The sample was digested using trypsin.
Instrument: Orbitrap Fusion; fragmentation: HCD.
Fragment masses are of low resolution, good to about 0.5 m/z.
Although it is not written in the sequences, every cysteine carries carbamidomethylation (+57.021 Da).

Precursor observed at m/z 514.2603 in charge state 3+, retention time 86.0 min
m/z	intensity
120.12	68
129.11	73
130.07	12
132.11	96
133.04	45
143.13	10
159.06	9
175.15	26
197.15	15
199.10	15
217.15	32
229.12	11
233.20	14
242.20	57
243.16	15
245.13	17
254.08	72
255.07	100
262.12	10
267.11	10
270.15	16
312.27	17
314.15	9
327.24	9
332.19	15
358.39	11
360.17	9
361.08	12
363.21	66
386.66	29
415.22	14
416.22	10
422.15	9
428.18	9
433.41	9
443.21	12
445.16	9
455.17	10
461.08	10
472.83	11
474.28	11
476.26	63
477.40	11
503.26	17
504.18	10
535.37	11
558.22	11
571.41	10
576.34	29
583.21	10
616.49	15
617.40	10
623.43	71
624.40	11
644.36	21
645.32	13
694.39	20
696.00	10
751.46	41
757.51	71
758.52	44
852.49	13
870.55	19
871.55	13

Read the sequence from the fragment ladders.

Neutral precursor mass: 1539.759 Da, from m/z 514.2603 at charge 3+.

Stepping through the y ions from the C-terminus, beginning from water plus a proton (19.018):
y1 175.15: +156.13 = R
y2 262.12: +86.97 = S
y3 363.21: +101.09 = T
y4 476.26: +113.05 = L/I
y5 623.43: +147.17 = F
y6 694.39: +70.96 = A
y7 751.46: +57.07 = G
y8 852.49: +101.03 = T
MH+ minus the last y ion: 688.28 = a gap (residues unknown)

b series, N-terminal residue first, counted from a proton (1.007):
b2 245.13: +244.12 = a gap that could be D + E, or F + P, or L/I + M, or M(+15.99) + P
b3 360.17: +115.04 = D
b5 576.34: +216.17 = a gap that could be D + T, or E + S

From b 576.34, y 852.49 and the neutral mass: 112.94 = L/I

From these steps alone: [244.12]D[216.17]LTGAFLTSR. Leu and Ile weigh the same, so both are written L.

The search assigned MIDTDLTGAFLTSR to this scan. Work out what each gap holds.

244.12 = MI (calculated 244.125)
216.17 = TD (calculated 216.075)
The whole peptide comes to 1539.760 Da, against 1539.759 measured.

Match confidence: 0.99
Annotation: 175.15 [y1], 262.12 [y2], 363.21 [y3], 476.26 [y4], 623.43 [y5], 312.27 [y5^2+], 694.39 [y6], 751.46 [y7], 852.49 [y8], 245.13 [b2], 360.17 [b3], 576.34 [b5], 443.21 [b4-H2O], 558.22 [b5-H2O], 415.22 [b8-H2O^2+], 217.15 [a2], 332.19 [a3], 120.12 [imm. F], 477.40 [y4 isotope], 624.40 [y5 isotope]